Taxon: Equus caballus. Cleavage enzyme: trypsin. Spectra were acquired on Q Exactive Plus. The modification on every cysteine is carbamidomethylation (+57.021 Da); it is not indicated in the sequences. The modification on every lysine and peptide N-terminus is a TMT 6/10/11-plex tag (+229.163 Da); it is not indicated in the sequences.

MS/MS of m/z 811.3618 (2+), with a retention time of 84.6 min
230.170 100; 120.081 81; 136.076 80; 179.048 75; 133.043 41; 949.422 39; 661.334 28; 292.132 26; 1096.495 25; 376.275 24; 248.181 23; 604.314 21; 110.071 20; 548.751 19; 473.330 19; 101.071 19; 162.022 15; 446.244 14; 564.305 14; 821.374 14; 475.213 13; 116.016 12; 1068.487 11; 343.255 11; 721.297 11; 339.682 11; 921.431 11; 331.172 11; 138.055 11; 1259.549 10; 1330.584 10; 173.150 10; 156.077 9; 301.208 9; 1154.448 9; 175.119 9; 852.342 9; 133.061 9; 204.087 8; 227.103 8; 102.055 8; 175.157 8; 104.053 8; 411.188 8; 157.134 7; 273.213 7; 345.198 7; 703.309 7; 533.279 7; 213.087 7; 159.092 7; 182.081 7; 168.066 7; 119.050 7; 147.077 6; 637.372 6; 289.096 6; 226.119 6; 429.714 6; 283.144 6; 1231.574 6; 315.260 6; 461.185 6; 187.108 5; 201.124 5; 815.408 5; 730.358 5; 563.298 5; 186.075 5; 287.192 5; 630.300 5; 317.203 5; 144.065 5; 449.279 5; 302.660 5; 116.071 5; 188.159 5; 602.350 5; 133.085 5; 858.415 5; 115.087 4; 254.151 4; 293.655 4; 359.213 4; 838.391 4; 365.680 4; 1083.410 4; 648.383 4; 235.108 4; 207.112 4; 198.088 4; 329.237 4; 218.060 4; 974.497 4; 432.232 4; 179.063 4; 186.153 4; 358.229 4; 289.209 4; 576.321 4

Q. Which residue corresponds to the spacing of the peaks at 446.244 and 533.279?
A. The gap is 87.035, which matches serine (S), residue mass 87.032.

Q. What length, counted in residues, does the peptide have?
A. Residues: 12.

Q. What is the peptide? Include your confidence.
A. TDSAGCQFYAIC, 99%

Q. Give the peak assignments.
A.
Q immonium: 101.071
F immonium: 120.081
C(cam) immonium: 133.043
Y immonium: 136.076
y1: 179.048
cleaved tag: 230.170
int. AGC: 289.096
y2: 292.132
b2: 446.244
b3: 533.279
a4: 576.321
b4: 604.314
b5: 661.334
a7: 921.431
b7: 949.422
b8: 1096.495
b9: 1259.549
b10: 1330.584

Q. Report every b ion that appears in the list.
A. b2, b3, b4, b5, b7, b8, b9 and b10.

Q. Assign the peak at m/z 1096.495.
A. What appears at m/z 1096.495 is b8, namely the first 8 residues (TDSAGCQF), charge 1+.